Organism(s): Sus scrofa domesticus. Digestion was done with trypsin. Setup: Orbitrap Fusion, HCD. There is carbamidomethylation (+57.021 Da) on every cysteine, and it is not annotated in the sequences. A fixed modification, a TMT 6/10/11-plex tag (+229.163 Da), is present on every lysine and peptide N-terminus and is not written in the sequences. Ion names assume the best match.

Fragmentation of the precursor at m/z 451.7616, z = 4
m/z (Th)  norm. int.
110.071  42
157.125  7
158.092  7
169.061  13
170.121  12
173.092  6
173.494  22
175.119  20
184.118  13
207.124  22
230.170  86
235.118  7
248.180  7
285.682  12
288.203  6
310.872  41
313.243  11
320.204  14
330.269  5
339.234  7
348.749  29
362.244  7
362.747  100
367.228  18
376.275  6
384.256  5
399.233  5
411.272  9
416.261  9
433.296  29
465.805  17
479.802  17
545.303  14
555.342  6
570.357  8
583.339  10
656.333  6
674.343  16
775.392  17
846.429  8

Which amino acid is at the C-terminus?
It is arginine (R).

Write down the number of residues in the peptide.
The peptide has 11 residues.

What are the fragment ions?
b2++ at 362.747, cleaved tag at 230.170, immonium H at 110.071, int. PH-CO at 207.124, y1 at 175.119, b1 at 367.228, b4++ at 479.802, y6 at 775.392, y5 at 674.343, b4+++ at 320.204, y4 at 545.303, b1++ at 184.118, y3 at 416.261, b3++ at 411.272, y7 at 846.429, y1-NH3 at 158.092, int. PH at 235.118, a1 at 339.234, int. AT at 173.092, y2 at 288.203, y5-H2O at 656.333, y3-NH3 at 399.233

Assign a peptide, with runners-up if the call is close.
HKPHATEEQLR
ID confidence: confident

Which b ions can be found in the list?
b1, b2, b3 and b4.